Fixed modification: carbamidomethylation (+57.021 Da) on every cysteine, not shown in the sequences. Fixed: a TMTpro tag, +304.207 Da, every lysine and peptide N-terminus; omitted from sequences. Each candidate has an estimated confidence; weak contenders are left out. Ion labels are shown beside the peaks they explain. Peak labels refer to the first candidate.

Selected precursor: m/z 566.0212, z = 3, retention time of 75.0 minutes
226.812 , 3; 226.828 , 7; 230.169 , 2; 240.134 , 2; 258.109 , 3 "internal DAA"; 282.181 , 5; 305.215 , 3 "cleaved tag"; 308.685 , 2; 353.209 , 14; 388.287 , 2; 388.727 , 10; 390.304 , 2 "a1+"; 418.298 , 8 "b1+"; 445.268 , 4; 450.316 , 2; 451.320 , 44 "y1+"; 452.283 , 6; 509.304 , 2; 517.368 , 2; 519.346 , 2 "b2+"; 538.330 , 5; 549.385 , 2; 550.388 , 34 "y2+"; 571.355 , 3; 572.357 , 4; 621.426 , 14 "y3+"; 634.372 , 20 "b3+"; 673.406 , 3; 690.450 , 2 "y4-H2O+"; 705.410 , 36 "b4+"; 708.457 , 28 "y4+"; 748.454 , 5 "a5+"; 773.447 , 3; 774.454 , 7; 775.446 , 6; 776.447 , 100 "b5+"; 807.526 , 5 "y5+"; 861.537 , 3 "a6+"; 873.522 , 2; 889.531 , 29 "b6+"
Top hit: ITDAALVSAVK (prob. 99%)
Modified residues: only the fixed ones; Calculated mass: 1695.0428 Da; Matched intensity: 77%; Bond coverage: 10 of 10; Organism: Bdellovibrio bacteriovorus; Stretches of unproven order: none

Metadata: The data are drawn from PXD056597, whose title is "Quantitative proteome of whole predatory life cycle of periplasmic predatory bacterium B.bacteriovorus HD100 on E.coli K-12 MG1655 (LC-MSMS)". organism=Bdellovibrio bacteriovorus HD100. Sample details: strain: HD100 and K-12 MG1655; material: cell pellet; genotype: wild type; medium: Ca/HEPES buffer. Digestion protease: trypsin. The experiment used Orbitrap Fusion Lumos as its mass spectrometer.